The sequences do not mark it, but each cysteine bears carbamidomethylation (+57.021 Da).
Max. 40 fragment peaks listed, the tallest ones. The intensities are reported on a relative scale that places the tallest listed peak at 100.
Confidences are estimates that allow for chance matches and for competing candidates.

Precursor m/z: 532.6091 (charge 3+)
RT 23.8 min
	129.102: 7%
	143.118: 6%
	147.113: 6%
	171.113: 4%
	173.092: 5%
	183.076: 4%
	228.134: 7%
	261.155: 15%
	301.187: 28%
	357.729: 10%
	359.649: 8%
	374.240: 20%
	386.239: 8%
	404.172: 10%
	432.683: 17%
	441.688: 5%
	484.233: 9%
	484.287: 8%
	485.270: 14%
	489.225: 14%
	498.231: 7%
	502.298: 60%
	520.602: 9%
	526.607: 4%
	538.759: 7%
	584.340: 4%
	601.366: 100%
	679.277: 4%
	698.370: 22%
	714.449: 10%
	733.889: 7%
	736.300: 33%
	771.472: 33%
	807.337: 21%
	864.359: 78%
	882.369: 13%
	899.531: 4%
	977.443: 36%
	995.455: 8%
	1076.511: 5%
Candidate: EAGNHTSGAGLVQINK (firm)
Modifications: none
Elemental formula: C66H110N22O24
Calculated mass: 1594.8063 Da
Precursor error: -0.5 ppm
Observed mass: 1594.805 Da
Fragment assignments:
  129.102 y1-H2O
  143.118 internal GL-CO
  147.113 y1
  171.113 internal GL
  173.092 a2
  183.076 b2-H2O
  228.134 internal VQ
  261.155 y2
  301.187 y5++
  357.729 y6++
  374.240 y3
  386.239 y7++
  404.172 b9-H2O++
  432.683 b10-H2O++
  441.688 b10++
  484.287 y4-H2O
  485.270 y4-NH3
  489.225 b11-H2O++
  498.231 b11++
  502.298 y4
  526.607 prec-H2O+++
  538.759 b12-H2O++
  584.340 y5-NH3
  601.366 y5
  679.277 b7-H2O
  698.370 y14++
  714.449 y6
  733.889 y15++
  736.300 b8-H2O
  771.472 y7
  807.337 b9-H2O
  864.359 b10-H2O
  882.369 b10
  899.531 y9
  977.443 b11-H2O
  995.455 b11
  1076.511 b12-H2O

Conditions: The sample: run type: standard. Fragmentation was done with HCD. No biological sample was used; the peptides were synthesised.